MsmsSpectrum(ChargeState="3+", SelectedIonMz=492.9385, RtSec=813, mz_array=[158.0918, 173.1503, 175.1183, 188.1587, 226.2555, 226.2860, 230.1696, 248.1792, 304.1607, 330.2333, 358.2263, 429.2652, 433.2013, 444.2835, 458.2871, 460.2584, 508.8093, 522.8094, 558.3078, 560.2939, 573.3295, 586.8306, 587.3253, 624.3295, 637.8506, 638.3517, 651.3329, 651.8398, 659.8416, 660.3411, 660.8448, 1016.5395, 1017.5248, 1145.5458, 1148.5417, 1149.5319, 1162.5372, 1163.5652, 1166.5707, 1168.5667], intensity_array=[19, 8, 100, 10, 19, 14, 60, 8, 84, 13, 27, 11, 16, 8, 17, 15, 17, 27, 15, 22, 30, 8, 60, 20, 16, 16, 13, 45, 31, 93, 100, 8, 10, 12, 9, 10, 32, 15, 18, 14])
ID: (tmt)-QAEK(tmt)EEER, 99%
Theoretical neutral mass: 1475.7986 Da; Precursor error: -3.3 ppm; Bond coverage: 7 of 7; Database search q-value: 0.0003; Species: Homo sapiens
Assigned peaks: [(175.1183, "y1"), (304.1607, "y2"), (587.3253, "b6++"), (230.1696, "tag ion"), (651.8398, "b7++"), (522.8094, "b5++"), (358.2263, "b1"), (560.2939, "y7++"), (158.0918, "y1-NH3"), (458.2871, "b4++"), (433.2013, "y3"), (460.2584, "y5++"), (558.3078, "b3"), (330.2333, "a1"), (429.2652, "b2")]

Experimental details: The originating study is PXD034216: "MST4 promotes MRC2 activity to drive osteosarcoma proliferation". The sample comes from Homo sapiens. Recorded for this sample: strain: SaOS-2; material: osteosarcoma cells; tmt mix: MST4 overexpression and empty vector control, three replicates each. Proteins were cut into peptides with trypsin. MS/MS on Orbitrap Fusion, fragmentation by HCD.